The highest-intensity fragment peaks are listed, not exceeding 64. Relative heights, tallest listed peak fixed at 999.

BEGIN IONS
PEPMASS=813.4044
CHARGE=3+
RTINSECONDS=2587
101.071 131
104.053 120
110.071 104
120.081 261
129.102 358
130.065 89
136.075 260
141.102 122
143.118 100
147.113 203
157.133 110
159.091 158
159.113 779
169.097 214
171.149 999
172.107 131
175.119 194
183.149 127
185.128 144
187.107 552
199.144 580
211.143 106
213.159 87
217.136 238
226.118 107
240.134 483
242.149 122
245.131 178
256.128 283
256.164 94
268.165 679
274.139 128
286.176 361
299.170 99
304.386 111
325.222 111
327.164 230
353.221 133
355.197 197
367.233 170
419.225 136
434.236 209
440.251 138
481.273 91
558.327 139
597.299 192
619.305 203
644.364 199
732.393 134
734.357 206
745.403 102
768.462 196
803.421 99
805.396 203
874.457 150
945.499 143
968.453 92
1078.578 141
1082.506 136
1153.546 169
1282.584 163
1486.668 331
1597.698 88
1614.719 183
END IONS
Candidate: VVSVSPAALQGFEANYAHYSTAR, 0.99
Modifications: none; Molecular formula: C109H164N30O34; Share of listed intensity explained: 69%; Bond coverage: 13 of 22; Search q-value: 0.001; Neutral mass: 2437.191 Da; Residues whose order the peaks leave open: V4-L9, G11-F12, S20-A22
Labelled peaks: y1 = 175.119, y4 = 434.236, y5 = 597.299, y6 = 734.357, y7 = 805.396, y8 = 968.453, y9 = 1082.506, y10 = 1153.546, y11 = 1282.584, y13 = 1486.668, y14 = 1614.719, b2 = 199.144, b3 = 286.176, y14-NH3 = 1597.698, b3-H2O = 268.165, b4-H2O = 367.233, a2 = 171.149, int PA-CO = 141.102, int AL-CO = 157.133, int VS-CO = 159.113, int PA = 169.097, int AL = 185.128, int VS = 187.107, int PAA = 240.134, int LQ = 242.149, int SPA = 256.128, int AAL = 256.164, int SVS = 274.139, int LQG = 299.170, int SPAA = 327.164, int VSPA = 355.197, int PAALQ = 481.273, Q immonium = 101.071, H immonium = 110.071, F immonium = 120.081, Y immonium = 136.075

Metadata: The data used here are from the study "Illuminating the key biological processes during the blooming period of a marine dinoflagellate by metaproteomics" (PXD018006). Organism of origin: Prorocentrum donghaiense. Recorded for this sample: material: cells (field phytoplankton); setting: coastal sea, dinoflagellate bloom area; extract: tryptic peptides, high-pH reversed-phase fraction. The protease used was trypsin. The measurements used Q Exactive HF as the mass spectrometer and HCD for fragmentation.